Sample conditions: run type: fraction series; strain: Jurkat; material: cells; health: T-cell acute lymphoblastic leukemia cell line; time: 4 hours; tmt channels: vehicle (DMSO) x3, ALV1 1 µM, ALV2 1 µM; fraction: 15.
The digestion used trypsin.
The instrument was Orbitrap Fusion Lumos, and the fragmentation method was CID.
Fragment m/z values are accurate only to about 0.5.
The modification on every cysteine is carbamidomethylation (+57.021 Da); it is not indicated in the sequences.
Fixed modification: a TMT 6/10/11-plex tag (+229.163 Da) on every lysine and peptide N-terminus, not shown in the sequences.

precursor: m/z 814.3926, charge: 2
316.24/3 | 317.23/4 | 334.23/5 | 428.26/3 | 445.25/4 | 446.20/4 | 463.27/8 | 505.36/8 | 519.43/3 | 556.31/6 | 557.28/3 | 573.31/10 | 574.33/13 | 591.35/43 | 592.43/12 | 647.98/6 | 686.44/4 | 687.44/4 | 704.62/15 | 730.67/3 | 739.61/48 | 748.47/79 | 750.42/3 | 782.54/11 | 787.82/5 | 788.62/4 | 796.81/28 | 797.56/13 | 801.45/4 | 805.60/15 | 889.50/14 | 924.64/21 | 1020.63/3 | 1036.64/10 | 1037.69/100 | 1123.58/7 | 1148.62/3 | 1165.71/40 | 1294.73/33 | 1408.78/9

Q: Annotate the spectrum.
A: 334.23 y3 +NSN | 463.27 y4 +E | 591.35 y5 +Q | 889.50 y8 +ANI | 1036.64 y9 +F | 1123.58 y10 +S | 505.36 b3 +SST | 592.43 b4 +S | 739.61 b5 +F | 924.64 b7 +AN | 1037.69 b8 +I | 1165.71 b9 +Q | 1294.73 b10 +E | 1408.78 b11 +N | 316.24 y3-H2O | 445.25 y4-H2O | 446.20 y4-NH3 | 573.31 y5-H2O | 686.44 y6-H2O | 687.44 y6-NH3 | 801.45 y7-NH3 | 1020.63 b8-NH3 | 1148.62 b9-NH3 | 782.54 a6 | 574.33 y5-NH3 or b4-H2O | 805.60 prec-H2O++

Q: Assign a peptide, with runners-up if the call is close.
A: SSTSFANIQENSN
Confidence: 99%